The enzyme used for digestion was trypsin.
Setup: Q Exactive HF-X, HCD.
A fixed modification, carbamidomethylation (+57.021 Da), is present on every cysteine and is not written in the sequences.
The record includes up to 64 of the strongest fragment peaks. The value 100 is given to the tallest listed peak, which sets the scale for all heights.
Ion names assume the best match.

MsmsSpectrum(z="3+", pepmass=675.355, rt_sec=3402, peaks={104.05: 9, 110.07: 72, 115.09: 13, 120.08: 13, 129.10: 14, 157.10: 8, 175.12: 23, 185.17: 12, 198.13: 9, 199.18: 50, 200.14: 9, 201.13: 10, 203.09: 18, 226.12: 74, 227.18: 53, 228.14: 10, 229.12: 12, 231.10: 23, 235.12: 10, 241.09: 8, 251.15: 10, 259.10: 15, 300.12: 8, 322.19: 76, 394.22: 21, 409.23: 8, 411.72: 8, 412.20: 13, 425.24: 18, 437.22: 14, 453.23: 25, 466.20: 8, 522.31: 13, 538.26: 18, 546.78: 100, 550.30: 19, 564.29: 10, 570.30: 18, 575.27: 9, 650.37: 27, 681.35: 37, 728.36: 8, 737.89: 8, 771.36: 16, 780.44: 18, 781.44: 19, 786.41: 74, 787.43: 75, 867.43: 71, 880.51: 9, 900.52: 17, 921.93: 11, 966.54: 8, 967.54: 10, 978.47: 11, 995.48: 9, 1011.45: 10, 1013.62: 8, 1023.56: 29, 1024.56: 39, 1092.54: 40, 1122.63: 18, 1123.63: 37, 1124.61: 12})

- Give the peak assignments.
  * 175.12 = y(1)
* 409.23 = y(3)
* 522.31 = y(4)
* 650.37 = y(5)
* 787.43 = y(6)
* 394.22 = y(6)^2
* 900.52 = y(7)
* 737.89 = y(12)^2
* 786.41 = y(13)^2
* 570.30 = y(14)^3
* 203.09 = b(2)
* 453.23 = b(4)
* 1011.45 = b(9)
* 425.24 = a(4)
* 300.12 = int. PSD
* 322.19 = int. AIH
* 104.05 = imm. M
* 110.07 = imm. H
* 120.08 = imm. F

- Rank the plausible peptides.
  MAIHPSDMQLIHQLFSR
Estimated confidence: 99%
Probable co-eluting peptide: LLVGSVTEYVIR, 2+, precursor 674.91. Ions: b(2) 227.18, y(6) 780.44, y(8) 966.54, y(9) 1023.56, y(10) 1122.63